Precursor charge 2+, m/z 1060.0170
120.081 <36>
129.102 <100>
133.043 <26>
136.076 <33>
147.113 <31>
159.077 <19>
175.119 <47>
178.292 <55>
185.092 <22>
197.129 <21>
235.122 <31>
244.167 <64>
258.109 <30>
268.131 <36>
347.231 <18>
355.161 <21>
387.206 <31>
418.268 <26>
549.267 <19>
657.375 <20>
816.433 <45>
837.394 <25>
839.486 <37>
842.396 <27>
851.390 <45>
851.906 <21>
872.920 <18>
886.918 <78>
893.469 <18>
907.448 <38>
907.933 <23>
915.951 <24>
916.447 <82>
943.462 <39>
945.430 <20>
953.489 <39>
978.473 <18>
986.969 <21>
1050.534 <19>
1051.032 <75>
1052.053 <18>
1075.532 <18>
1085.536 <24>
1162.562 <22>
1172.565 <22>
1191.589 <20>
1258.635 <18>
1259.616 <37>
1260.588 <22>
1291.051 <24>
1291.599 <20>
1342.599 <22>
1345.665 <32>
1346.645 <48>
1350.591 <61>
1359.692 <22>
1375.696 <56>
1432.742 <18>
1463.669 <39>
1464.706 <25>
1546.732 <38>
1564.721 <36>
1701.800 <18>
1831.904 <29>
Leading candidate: STFEEEGREVADITHALSK
Confidence: 0.90
Modifications: none | Formula: C90H143N25O34 | Explained intensity: 34% | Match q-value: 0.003 | Organism: Mus musculus
Interpreted peaks: y_1-H2O 129.102 | b_16++ 886.918 | parent-H2O++ 1051.032 | b_12 1350.591 | b_15++ 851.390 | b_13 1463.669 | b_17++ 943.462 | b_14-H2O 1546.732 | b_14 1564.721 | immonium F 120.081 | y_1 147.113 | b_15-H2O++ 842.396 | y_4 418.268 | b_18++ 986.969 | b_18-NH3++ 978.473 | b_15 1701.800 | y_3 347.231

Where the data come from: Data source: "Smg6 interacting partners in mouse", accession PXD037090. Origin (species): Mus musculus. The protein sample was treated with trypsin for digestion. Note that the data were acquired on LTQ Orbitrap Elite with HCD fragmentation.